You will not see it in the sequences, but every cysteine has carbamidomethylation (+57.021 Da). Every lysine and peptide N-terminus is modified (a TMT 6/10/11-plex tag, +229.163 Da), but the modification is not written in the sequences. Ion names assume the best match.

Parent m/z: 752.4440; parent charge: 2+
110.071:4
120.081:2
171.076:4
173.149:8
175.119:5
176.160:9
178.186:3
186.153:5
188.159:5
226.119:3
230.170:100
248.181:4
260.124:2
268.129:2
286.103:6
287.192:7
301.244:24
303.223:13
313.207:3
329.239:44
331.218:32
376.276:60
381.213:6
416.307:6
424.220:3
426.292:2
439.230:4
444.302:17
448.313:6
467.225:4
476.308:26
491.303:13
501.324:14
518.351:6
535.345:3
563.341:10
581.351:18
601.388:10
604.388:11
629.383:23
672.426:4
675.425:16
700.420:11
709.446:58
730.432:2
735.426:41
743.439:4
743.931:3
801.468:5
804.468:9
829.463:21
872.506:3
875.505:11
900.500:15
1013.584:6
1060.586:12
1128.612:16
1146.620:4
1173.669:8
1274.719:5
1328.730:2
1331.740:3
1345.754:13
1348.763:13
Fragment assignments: y(1) (376.276); y(2) (491.303); y(3) (604.388); y(4) (675.425); y(5) (804.468); y(6) (875.505); y(8) (1060.586); y(9) (1173.669); b(1) (331.218); b(2) (444.302); b(3) (501.324); b(4) (629.383); b(5) (700.420); b(6) (829.463); b(7) (900.500); b(8) (1013.584); b(9) (1128.612); b(2)-18 (426.292); a(1) (303.223); a(2) (416.307); a(4) (601.388); a(5) (672.426); a(6) (801.468); a(7) (872.506); precursor-18(2+) (743.439); precursor-17(2+) (743.931); cleaved tag (230.170)
Suggested sequence: TLGQAEALDK (99%)
Mods: only the fixed ones
Mass error: +1.6 ppm
Share of listed intensity explained: 55%
Bond coverage: 9 of 9
Precursor neutral mass: 1502.873 Da
Residues the ladder does not order: none

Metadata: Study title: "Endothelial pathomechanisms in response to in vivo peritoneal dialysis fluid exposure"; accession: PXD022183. Organism: Homo sapiens. Digestion of the proteins employed trypsin. Instrument: Q Exactive, HCD.